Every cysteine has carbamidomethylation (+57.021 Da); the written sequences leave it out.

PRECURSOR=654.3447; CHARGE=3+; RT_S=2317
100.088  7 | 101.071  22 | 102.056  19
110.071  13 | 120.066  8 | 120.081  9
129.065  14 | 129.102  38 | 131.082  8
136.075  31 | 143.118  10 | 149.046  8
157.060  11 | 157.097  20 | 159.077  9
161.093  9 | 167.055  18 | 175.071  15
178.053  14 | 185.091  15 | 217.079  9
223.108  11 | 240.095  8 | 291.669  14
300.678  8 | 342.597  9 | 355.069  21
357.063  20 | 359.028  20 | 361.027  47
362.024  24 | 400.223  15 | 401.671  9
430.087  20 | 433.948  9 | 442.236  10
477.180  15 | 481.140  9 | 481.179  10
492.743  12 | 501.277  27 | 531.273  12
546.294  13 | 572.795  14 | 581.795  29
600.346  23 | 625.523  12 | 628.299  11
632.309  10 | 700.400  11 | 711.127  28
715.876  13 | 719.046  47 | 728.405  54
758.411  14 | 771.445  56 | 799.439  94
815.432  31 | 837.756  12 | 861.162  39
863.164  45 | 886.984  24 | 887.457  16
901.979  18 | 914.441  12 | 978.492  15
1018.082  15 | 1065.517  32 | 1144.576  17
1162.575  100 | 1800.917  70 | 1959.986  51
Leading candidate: RSLGSVQAPSYGARPVSSAA [0.99]
Modifications: none
Calculated monoisotopic mass: 1960.0126 Da
Precursor error: -0.2 ppm
Matched intensity: 45%
Source protein: Keratin, type I cytoskeletal 18 (KRT18, P05783)
Position in protein: 14-33
Residues the ladder does not order: R1-S5, A13-R14, P15-S18
Interpreted peaks: {"y2 +AA": 161.09, "y6": 531.27, "y8 +AR": 758.41, "y9 +G": 815.43, "y10 +Y": 978.49, "y11 +S": 1065.52, "y12 +P": 1162.58, "y12++": 581.80, "b5": 501.28, "b6 +V": 600.35, "b6++": 300.68, "b7 +Q": 728.41, "b8 +A": 799.44, "b8++": 400.22, "b14++": 715.88, "b18": 1800.92, "y12-H2O": 1144.58, "y12-H2O++": 572.80, "b6-H2O++": 291.67, "a8": 771.45, "PSYGAR internal": 632.31, "imm(Q)": 101.07, "imm(Y)": 136.08}

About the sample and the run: The study's record names Homo sapiens and Mus musculus. Which protease was used? None; the peptides were measured undigested. Instrument: Q Exactive.